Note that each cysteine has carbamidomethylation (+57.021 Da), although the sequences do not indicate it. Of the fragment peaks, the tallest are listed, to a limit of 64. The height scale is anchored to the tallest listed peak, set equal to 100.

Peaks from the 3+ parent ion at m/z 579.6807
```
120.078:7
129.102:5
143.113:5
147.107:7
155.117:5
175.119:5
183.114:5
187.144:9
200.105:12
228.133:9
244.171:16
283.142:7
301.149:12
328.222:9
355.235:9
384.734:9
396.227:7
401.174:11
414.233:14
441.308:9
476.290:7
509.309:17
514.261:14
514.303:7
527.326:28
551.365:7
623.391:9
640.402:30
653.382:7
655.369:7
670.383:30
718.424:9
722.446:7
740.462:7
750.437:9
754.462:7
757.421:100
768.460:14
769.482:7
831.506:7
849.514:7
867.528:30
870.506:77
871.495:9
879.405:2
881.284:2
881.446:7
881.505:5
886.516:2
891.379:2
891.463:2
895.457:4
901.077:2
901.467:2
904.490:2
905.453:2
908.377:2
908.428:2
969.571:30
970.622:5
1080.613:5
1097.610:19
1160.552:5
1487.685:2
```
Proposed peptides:
* AQTLLIQVISGQQLPK | 99%
PTMs: none
Formula: C78H137N21O23
Monoisotopic mass: 1736.0196 Da
Error: +0.4 ppm
Bond coverage: 9 of 15
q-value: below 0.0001
Precursor neutral mass: 1736.020 Da
Order taken from the database: A1-Q2, G11-K16
Annotation: 670.383 = y6 | 757.421 = y7 | 870.506 = y8 | 969.571 = y9 | 1097.610 = y10 | 769.482 = y14++ | 200.105 = b2 | 301.149 = b3 | 414.233 = b4 | 527.326 = b5 | 640.402 = b6 | 768.460 = b7 | 867.528 = b8 | 129.102 = y1-H2O | 476.290 = y9-H2O++ | 1080.613 = y10-NH3 | 283.142 = b3-H2O | 396.227 = b4-H2O | 509.309 = b5-H2O | 750.437 = b7-H2O | 849.514 = b8-H2O | 740.462 = a7 | 228.133 = int(QV) | 328.222 = int(TLL) | 355.235 = int(LIQ) | 401.174 = int(SGQQ) | 441.308 = int(TLLI)

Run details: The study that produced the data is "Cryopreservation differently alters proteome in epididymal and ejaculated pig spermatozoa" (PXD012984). Biological source: Sus scrofa domesticus. Experimental condition: material: spermatozoa. Proteins were cut into peptides with trypsin. Data were collected on TripleTOF 5600.